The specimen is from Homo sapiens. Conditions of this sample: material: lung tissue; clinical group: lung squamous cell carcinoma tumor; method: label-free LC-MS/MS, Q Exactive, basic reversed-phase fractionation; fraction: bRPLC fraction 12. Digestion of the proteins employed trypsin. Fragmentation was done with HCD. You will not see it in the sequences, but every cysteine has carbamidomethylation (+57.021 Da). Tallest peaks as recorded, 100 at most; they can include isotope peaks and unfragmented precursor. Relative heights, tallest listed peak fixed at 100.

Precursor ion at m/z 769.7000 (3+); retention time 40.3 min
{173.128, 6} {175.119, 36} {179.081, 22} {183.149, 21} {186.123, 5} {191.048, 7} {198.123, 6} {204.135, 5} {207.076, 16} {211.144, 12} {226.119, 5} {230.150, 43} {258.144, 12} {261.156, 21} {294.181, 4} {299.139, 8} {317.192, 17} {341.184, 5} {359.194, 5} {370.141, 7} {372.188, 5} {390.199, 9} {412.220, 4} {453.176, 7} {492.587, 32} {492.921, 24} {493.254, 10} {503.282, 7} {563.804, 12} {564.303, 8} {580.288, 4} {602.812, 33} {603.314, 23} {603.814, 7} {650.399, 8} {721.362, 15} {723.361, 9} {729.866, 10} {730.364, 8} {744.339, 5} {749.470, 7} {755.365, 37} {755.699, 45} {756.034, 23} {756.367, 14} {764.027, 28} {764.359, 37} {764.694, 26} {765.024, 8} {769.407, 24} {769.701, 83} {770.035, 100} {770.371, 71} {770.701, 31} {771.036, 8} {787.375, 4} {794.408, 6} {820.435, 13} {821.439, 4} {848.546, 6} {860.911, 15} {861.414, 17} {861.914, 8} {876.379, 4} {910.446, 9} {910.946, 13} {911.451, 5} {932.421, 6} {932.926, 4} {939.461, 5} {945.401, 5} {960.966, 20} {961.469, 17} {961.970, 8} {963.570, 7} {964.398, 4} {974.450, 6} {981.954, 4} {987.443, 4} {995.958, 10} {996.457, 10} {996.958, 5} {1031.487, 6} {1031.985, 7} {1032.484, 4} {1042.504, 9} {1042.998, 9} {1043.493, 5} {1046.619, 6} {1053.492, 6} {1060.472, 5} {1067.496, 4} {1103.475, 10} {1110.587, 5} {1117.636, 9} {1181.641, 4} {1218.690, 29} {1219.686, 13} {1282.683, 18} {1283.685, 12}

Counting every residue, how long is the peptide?
Its length is 19 residues.

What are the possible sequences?
(+43.01)-YYTVFDRDNNRVGFAEAAR
Certainty: 0.99

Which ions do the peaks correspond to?
175.119 (y1) | 179.081 (a1) | 207.076 (b1) | 317.192 (y3) | 370.141 (b2) | 453.176 (b3-18) | 602.812 (y11^2) | 603.314 (y11^2 isotope) | 603.814 (y11^2 2nd isotope) | 721.362 (y7) | 729.866 (y13-17^2) | 730.364 (y13-17^2 isotope) | 744.339 (b11^2) | 764.027 (prec-17^3) | 764.359 (prec-17^3 isotope) | 764.694 (prec-17^3 2nd isotope) | 765.024 (prec-17^3 3rd isotope) | 769.701 (prec^3) | 770.035 (prec^3 isotope) | 770.371 (prec^3 2nd isotope) | 770.701 (prec^3 3rd isotope) | 787.375 (y14-17^2) | 820.435 (y8) | 821.439 (y8 isotope) | 860.911 (y15-17^2) | 861.414 (y15-17^2 isotope) | 861.914 (y15-17^2 2nd isotope) | 910.446 (y16-17^2) | 910.946 (y16-17^2 isotope) | 911.451 (y16-17^2 2nd isotope) | 960.966 (y17-17^2) | 961.469 (y17-17^2 isotope) | 961.970 (y17-17^2 2nd isotope) | 987.443 (b16-17^2) | 995.958 (b16^2) | 996.457 (b16^2 isotope) | 996.958 (b16^2 2nd isotope) | 1031.487 (b17^2) | 1031.985 (b17^2 isotope) | 1032.484 (b17^2 2nd isotope) | 1042.504 (y18-17^2) | 1042.998 (y18-17^2 isotope) | 1043.493 (y18-17^2 2nd isotope) | 1103.475 (b8)

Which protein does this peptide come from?
Cathepsin D (CTSD, P07339), residues 393 to 411.